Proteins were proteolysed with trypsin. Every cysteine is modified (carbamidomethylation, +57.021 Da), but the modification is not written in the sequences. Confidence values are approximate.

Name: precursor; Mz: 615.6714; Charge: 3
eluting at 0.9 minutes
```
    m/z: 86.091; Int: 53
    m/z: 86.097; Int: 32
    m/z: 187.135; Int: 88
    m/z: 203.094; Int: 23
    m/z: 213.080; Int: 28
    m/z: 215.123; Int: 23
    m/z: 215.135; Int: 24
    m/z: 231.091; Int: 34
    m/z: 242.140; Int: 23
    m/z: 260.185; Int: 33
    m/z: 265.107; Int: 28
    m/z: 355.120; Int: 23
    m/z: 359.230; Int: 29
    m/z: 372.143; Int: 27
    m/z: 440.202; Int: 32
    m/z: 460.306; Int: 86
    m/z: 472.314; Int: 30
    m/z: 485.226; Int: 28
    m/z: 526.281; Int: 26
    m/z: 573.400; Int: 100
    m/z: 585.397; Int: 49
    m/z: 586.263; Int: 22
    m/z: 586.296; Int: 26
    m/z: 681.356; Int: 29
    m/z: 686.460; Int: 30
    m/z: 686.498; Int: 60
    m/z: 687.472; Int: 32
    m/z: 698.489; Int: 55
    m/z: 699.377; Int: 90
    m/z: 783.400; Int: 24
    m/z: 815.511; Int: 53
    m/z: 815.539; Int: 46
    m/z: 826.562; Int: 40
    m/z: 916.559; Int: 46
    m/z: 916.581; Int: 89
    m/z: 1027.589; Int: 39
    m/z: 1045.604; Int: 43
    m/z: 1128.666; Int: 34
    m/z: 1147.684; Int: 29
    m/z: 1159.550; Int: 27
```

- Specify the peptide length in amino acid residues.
  Number of residues: 16.

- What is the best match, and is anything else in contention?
  TLQENITETELLSLIK
ID confidence: 99%

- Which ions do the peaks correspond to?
  86.097 imm L/I | 215.135 b2 | 460.306 y4 | 573.400 y5 | 681.356 b6-H2O | 699.377 b6 | 783.400 b7-NH3 | 815.511 y7 | 916.581 y8 | 1027.589 y9-H2O | 1045.604 y9 | 1128.666 y10-H2O | 1159.550 b10

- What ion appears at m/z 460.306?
  m/z 460.306 is y4: the last 4 residues (SLIK), charge 1+.

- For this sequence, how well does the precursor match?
  Calculation gives m/z 615.6787, hence an error of -11.9 ppm.

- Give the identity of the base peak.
  At m/z 573.400: y5, corresponding to the last 5 residues (LSLIK), charge 1+.